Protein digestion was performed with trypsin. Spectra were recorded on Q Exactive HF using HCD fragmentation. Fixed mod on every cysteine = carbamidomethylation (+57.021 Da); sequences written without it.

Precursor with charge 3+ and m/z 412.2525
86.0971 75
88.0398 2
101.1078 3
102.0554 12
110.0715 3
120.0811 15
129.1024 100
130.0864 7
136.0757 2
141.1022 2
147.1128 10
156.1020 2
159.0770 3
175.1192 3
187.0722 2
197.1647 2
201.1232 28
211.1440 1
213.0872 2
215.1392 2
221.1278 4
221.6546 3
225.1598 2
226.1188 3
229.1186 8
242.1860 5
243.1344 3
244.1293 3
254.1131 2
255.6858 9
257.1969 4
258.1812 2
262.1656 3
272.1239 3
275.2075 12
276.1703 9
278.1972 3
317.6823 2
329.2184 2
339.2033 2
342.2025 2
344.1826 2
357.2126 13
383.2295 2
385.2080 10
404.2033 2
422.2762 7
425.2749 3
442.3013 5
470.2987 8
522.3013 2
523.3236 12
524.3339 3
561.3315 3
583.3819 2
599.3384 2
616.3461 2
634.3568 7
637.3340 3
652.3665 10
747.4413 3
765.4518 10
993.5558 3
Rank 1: unknown
Measured neutral mass: 1233.736 Da